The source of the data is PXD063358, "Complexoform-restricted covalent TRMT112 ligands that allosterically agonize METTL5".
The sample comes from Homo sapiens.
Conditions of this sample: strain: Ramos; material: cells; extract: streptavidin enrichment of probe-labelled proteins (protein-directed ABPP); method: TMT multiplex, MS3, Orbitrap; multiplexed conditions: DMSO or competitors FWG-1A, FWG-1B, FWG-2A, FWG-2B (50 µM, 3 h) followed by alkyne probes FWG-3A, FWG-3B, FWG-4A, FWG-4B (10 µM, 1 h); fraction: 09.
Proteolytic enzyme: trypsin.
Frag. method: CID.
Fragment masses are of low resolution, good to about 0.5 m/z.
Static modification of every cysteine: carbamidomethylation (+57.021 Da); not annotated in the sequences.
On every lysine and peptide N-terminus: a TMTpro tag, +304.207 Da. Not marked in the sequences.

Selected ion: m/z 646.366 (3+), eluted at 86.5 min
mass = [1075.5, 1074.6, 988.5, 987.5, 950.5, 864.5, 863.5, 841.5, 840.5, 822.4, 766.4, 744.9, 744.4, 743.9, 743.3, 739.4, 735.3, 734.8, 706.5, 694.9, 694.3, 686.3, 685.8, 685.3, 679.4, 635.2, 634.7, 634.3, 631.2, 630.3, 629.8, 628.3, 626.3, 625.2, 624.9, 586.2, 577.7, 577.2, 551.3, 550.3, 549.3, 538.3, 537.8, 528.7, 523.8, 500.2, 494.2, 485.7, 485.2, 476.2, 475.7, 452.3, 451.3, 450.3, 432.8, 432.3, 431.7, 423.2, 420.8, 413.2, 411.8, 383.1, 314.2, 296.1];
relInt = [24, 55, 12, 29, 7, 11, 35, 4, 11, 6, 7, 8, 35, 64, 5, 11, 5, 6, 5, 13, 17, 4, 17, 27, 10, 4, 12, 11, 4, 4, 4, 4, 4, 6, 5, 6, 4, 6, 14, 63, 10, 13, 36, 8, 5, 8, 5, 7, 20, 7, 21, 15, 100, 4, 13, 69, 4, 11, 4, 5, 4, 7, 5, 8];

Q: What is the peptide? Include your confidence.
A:
1. ASYLTFSPSEVK: 99%

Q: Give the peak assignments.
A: 451.3 is y1 | 550.3 is y2 | 679.4 is y3 | 766.4 is y4 | 863.5 is y5 | 432.3 is y5^2+ | 950.5 is y6 | 475.7 is y6^2+ | 549.3 is y7^2+ | 739.4 is b4 | 840.5 is b5 | 987.5 is b6 | 1074.6 is b7 | 537.8 is b7^2+ | 694.3 is b10^2+ | 743.9 is b11^2+ | 822.4 is b5-H2O | 485.2 is b6-H2O^2+ | 528.7 is b7-H2O^2+ | 685.3 is b10-H2O^2+ | 452.3 is y1 isotope | 551.3 is y2 isotope | 841.5 is b5 isotope | 864.5 is y5 isotope | 988.5 is b6 isotope | 1075.5 is b7 isotope

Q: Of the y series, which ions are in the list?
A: y1, y2, y3, y4, y5, y6 and y7.

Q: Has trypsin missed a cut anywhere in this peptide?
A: Zero missed sites.

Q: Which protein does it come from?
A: Delta-1-pyrroline-5-carboxylate synthase (ALDH18A1, P54886), residues 651 to 662.

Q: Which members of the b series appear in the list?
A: b4, b5, b6, b7, b10 and b11.